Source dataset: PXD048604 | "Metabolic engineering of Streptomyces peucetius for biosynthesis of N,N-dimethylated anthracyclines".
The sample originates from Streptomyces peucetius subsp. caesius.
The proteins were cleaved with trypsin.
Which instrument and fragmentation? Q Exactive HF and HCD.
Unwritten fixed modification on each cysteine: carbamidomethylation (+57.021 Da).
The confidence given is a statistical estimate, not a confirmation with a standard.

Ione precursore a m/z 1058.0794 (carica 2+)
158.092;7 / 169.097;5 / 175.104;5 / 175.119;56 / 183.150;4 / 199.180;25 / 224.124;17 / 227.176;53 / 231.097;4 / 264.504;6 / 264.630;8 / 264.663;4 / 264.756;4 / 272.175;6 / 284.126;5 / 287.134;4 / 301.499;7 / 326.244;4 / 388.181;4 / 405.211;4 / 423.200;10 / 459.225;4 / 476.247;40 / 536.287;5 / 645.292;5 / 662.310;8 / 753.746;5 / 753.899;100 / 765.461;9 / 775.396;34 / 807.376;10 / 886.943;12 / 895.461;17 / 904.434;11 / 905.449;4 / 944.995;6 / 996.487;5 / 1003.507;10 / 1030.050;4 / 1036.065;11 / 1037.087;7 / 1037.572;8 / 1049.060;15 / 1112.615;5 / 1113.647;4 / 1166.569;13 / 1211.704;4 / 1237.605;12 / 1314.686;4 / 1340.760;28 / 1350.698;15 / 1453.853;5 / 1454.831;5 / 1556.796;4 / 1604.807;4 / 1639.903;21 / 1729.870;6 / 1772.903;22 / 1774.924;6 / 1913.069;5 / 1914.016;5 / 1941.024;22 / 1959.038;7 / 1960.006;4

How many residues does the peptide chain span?
Residues: 19.

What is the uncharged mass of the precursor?
From (m/z − 1.00728) × 2 we get 2114.144 Da.

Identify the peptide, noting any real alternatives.
ILVPADRLAYVEIGEATER, 0.99

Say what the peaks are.
175.119  y1
405.211  y3
476.247  y4
662.310  y6
775.396  y7
904.434  y8
1003.507  y9
1166.569  y10
1237.605  y11
1350.698  y12
753.899  y13^2
895.461  y16^2
944.995  y17^2
227.176  b2
326.244  b3
765.461  b7
1211.704  b11
1340.760  b12
1453.853  b13
1639.903  b15
1941.024  b18
158.092  y1-NH3
287.134  y2-NH3
388.181  y3-NH3
459.225  y4-NH3
645.292  y6-NH3
1604.807  y14-NH3
886.943  y16-NH3^2
199.180  a2
169.097  internal PA
231.097  internal TE
284.126  internal PAD

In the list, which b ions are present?
b2, b3, b7, b11, b12, b13, b15 and b18.

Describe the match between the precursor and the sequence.
With a calculated m/z of 1058.0759, the error comes to +3.3 ppm.

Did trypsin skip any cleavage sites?
Uncut after R7; total 1.